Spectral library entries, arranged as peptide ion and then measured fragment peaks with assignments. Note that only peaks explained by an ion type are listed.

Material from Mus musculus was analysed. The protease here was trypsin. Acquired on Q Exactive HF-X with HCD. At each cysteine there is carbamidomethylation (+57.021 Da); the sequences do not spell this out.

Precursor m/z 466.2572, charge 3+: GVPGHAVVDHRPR
110.07   48 H immonium
112.09   6 R-NH3 immonium
129.10   70 a2
157.10   7 b2
175.12   13 y1
272.17   5 y2
283.17   100 y4++
363.18   6 int. PGHA
381.88   7 y10+++
414.23   51 y11+++
475.27   8 y8++
534.80   6 y9-H2O++
565.33   10 y4
572.31   8 y10++
611.83   6 b12++
620.84   21 y11++
Estimated confidence: 99%

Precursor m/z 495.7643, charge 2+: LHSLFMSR
104.05   5 M immonium
110.07   56 H immonium
120.08   21 F immonium
158.09   3 y1-NH3
175.12   18 y1
223.16   21 a2
245.13   3 y2-NH3
251.15   63 b2
262.15   4 y2
320.17   5 b3-H2O
338.18   7 b3
376.16   3 y3-NH3
430.22   22 y7-H2O++
439.22   34 y7++
486.76   12 prec-H2O++
540.26   11 y4
653.34   21 y5
722.37   9 y6-H2O
740.38   100 y6
Estimated confidence: 99%

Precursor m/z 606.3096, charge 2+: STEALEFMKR
102.06   39 E immonium
120.08   43 F immonium
161.09   29 a2
171.08   41 b2-H2O
175.12   100 y1
189.09   46 b2
300.12   38 b3-H2O
318.13   24 b3
389.16   33 b4
447.75   18 y7++
503.26   19 y8-H2O++
512.27   31 y8++
581.32   44 y4
710.37   71 y5
823.45   61 y6
894.49   59 y7
1023.53   44 y8
Estimated confidence: 99%